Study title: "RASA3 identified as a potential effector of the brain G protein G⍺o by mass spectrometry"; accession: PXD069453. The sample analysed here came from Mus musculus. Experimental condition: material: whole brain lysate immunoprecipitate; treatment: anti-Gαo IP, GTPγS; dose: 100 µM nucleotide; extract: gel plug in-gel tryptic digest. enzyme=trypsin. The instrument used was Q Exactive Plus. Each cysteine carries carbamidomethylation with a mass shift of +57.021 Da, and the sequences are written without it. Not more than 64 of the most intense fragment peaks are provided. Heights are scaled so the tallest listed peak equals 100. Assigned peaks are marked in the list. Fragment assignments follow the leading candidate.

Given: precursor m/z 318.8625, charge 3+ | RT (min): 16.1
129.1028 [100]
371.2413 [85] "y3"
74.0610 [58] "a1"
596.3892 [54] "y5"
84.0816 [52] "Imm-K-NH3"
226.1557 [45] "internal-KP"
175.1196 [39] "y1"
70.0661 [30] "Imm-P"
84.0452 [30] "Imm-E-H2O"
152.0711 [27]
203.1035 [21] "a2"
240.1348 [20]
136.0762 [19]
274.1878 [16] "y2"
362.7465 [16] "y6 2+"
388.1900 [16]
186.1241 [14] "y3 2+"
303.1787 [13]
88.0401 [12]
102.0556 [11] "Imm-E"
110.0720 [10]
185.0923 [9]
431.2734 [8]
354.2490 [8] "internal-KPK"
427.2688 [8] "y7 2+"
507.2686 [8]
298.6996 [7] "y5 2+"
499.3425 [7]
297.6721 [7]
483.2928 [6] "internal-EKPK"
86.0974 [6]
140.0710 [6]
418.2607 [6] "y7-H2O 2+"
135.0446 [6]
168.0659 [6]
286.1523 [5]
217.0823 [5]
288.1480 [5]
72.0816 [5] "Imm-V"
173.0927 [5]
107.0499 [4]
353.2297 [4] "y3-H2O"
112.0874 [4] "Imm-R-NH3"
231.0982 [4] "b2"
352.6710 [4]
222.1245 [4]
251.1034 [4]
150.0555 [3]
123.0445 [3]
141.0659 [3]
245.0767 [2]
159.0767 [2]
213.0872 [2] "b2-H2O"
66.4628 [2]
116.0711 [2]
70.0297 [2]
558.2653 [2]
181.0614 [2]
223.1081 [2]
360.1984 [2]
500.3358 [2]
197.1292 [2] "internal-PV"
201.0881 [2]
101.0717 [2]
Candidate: TEKPKPVR
Match confidence: 99%
PTMs: none; Calculated mass: 953.5658 Da; Bonds covered: 6 of 7; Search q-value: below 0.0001; Source protein: Pannexin-2 (Panx2, Q6IMP4); Order not fixed by the main ion series: P4-K5